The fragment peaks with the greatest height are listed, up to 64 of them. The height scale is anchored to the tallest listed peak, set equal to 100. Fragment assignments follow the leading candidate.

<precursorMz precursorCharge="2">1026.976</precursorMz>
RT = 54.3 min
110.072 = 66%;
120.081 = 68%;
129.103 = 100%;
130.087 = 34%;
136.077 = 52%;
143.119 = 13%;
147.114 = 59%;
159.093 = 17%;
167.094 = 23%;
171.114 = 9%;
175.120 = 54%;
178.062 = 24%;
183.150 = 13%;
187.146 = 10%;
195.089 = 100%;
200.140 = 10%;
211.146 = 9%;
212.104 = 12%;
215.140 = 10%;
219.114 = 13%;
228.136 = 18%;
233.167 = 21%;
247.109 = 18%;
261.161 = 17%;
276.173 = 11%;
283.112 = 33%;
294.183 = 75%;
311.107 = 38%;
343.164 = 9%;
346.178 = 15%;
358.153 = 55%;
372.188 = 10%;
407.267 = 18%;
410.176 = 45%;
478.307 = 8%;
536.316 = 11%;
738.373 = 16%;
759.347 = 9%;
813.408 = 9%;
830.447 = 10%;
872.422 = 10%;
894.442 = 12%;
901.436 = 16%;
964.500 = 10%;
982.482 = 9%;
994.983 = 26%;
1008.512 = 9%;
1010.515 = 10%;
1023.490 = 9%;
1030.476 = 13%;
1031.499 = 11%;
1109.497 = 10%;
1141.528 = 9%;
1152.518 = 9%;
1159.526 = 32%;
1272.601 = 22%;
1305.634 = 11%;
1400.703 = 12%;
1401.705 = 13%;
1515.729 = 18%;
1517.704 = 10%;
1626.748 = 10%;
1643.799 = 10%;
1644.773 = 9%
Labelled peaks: y1 +K at 147.114, y2 +F at 294.183, y3 +I at 407.267, y4 +E at 536.316, y6 +SD at 738.373, y7 +Y at 901.436, y8 +E at 1030.476, y9 +E at 1159.526, y10 +I at 1272.601, y11 +K at 1400.703, y12 +D at 1515.729, y13 +Q at 1643.799, b2 +M[Oxidation]Y at 311.107, b3 +V at 410.176, b7 at 894.442, b8 +E at 1023.490, b9 +E at 1152.518, y1-H2O at 129.103, y1-NH3 at 130.087, y2-H2O at 276.173, y13-NH3 at 1626.748, b2-CH4SO at 247.109, b3-CH4SO at 346.178, b7-CH4SO at 830.447, a2 at 283.112, parent-CH4SO++ at 994.983, internal VQ-CO at 200.140, internal VQ at 228.136, internal IF-CO at 233.167, internal IF at 261.161, internal VQD at 343.164, internal QDK at 372.188, immonium F at 120.081, immonium Y at 136.077, y11 13C at 1401.705
ID: M[Oxidation]YVQDKIEEYSDEIFK
Conf.: 99%
Close rivals: n/a
Calculated monoisotopic mass: 2051.9398 Da | Bonds covered: 13 of 15 | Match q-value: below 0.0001

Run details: For digestion, trypsin was used. The experiment used HCD for fragmentation.